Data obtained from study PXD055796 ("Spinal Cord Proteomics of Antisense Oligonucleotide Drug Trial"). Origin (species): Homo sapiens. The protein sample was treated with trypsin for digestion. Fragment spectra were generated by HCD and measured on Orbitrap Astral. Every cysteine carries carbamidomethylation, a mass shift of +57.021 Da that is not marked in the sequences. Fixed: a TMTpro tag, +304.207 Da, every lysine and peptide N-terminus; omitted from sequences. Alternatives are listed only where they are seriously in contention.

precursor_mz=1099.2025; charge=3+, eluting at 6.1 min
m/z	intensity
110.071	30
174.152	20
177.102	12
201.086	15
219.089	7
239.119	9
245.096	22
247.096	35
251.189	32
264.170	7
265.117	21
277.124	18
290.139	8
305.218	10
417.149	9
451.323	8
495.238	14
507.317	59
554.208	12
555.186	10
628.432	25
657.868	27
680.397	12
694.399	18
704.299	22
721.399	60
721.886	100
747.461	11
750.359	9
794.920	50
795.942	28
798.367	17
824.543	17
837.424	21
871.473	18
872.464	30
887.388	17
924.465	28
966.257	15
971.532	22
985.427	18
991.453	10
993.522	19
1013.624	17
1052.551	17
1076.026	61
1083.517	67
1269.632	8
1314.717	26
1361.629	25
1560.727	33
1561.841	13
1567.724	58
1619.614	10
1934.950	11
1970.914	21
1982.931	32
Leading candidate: KFEDEGAGFEESSETGDYEEK [70%]; alternatively something else [30%]
Marked peaks:
451.323 → y1
872.464 → y4
1361.629 → y9
991.453 → y15²⁺
1013.624 → b3
507.317 → b3²⁺
1314.717 → b6
657.868 → b6²⁺
721.886 → b8²⁺
924.465 → b11²⁺
1934.950 → b12
1076.026 → b14²⁺